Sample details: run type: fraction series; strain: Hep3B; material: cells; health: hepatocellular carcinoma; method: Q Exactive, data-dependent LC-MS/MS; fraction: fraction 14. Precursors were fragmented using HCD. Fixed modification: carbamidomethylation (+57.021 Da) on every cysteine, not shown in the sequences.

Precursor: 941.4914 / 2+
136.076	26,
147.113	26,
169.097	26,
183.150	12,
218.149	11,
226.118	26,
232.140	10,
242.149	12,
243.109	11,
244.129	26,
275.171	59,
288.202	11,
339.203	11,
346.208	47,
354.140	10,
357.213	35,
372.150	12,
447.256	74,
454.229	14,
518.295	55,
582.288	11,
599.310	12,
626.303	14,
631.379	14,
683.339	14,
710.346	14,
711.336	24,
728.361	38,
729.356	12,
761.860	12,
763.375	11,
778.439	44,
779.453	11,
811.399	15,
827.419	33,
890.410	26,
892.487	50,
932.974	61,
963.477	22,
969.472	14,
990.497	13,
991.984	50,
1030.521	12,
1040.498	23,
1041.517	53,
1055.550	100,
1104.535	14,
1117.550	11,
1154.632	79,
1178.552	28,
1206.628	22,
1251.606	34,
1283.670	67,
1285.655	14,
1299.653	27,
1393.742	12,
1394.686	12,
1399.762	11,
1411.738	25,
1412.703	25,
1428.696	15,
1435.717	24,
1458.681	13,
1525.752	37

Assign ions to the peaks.
immonium Y 136.076, y1 147.113, y2 218.149, b2-18 226.118, internal-NQ 243.109, b2 244.129, y3 275.171, b3-18 339.203, y4 346.208, internal-NQE-18 354.140, b3 357.213, internal-NQE 372.150, y5 447.256, b4-17 454.229, y6 518.295, b5-17 582.288, b5 599.310, b10^2+ 626.303, y7 631.379, b6-18 710.346, b6-17 711.336, b6 728.361, y14^2+ 763.375, y8 778.439, y15-17^2+ 811.399, b7 827.419, y9 892.487, precursor-17^2+ 932.974, b8 990.497, y10 1055.550, b9 1104.535, y11 1154.632, b10 1251.606, y12 1283.670, y13-17 1394.686, y13 1411.738, b12 1435.717, y14 1525.752

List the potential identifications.
KDINQEVYNFLATAGAK
Match confidence: 99%

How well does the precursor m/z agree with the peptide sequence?
m/z (calc) = 941.4889; error = +2.7 ppm.

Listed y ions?
y1, y2, y3, y4, y5, y6, y7, y8, y9, y10, y11, y12, y13 and y14.

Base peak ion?
m/z 1055.550, ion y10, the last 10 residues (YNFLATAGAK), charge 1+.